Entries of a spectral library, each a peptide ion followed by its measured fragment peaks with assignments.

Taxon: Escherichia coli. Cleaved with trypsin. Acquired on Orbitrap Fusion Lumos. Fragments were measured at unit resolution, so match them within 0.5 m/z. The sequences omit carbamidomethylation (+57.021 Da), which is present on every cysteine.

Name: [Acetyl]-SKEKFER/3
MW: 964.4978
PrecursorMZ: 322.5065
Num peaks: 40
98.95 20
102.06 14 a1
110.09 13
112.08 12
115.07 7
116.02 10
120.14 53 Imm-F
129.11 100
130.06 16
135.90 7
153.03 9
158.03 10
171.10 7
175.15 41 y1
181.12 9
195.23 16
207.09 10
222.20 7
223.13 9
231.13 9
240.10 26 b2-H2O
249.13 8 b4-H2O(2+)
252.09 7
258.12 33 b2 or b4(2+)
269.19 12
276.19 7
278.06 7
281.05 27
281.95 8
286.05 9 y2-H2O
287.02 11
290.96 11
299.02 22
304.17 38 y2
305.05 12
308.91 18
369.08 7 b3-H2O
451.17 34 y3
579.17 11
708.30 9 y5
ID confidence: 0.99

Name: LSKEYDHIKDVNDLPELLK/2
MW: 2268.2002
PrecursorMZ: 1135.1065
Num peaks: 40
197.21 12
198.16 11
199.14 30
201.07 13 b2
216.09 20
227.13 100
251.14 14
253.07 11
260.20 28 y2
312.17 14 b3-NH3
329.15 16 b3
340.15 69
341.17 18
357.12 11
366.12 11
373.17 20 y3
416.11 23
425.19 24
440.18 20 b4-H2O
453.29 12
458.20 24 b4
527.20 13
529.20 11
599.29 43 y5
621.20 14 b5
623.22 16
640.13 11
685.39 13
736.29 13 b6
827.26 25 y7
828.24 13 y7 M+1
855.32 14 b7-H2O
873.35 30 b7
874.31 14 b7 M+1
935.36 16
958.31 19
968.30 11 b8-H2O
986.41 26 b8
1229.52 14 b10
1557.57 15 b13
ID confidence: 0.99